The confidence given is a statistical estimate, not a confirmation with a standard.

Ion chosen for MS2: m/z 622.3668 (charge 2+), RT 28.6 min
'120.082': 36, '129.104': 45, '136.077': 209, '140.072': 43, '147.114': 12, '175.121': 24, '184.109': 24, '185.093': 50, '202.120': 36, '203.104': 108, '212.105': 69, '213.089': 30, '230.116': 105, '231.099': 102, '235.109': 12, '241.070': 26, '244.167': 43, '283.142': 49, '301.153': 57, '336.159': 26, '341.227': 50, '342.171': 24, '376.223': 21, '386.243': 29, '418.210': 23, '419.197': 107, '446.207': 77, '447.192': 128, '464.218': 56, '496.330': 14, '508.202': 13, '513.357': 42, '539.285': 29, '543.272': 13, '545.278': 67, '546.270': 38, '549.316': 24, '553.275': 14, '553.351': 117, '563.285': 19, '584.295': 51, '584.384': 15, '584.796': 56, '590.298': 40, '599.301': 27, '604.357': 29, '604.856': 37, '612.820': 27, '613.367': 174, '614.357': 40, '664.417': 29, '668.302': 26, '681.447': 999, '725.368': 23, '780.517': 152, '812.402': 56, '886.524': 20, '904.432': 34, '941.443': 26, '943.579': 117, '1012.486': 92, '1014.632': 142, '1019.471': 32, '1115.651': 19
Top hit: QTAYVPAPLRK
Probability correct: 99%
Calculated monoisotopic mass: 1242.7085 Da; Mass error: +8.5 ppm; Cleavages seen: 8 of 10; Protein: LIM and calponin homology domains-containing protein 1 (LIMCH1, Q9UPQ0); Location: 276-286; Protein's organism: Homo sapiens
Explained peaks: y(1)-18 at 129.104 | imm. Y at 136.077 | y(1) at 147.114 | a(2) at 202.120 | b(2)-18 at 212.105 | b(2)-17 at 213.089 | b(2) at 230.116 | internal-AY at 235.109 | b(3)-18 at 283.142 | b(3) at 301.153 | internal-TAY at 336.159 | y(6)^2 at 341.227 | b(4)-18 at 446.207 | b(4)-17 at 447.192 | b(4) at 464.218 | y(4)-17 at 496.330 | y(4) at 513.357 | b(5)-18 at 545.278 | b(10)^2 at 549.316 | b(5) at 563.285 | y(5) at 584.384 | p-18^2 at 613.367 | y(6)-17 at 664.417 | y(6) at 681.447 | y(7) at 780.517 | y(8) at 943.579 | y(9) at 1014.632 | y(10) at 1115.651

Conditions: The analysed material came from Homo sapiens. Fragmentation mode: HCD.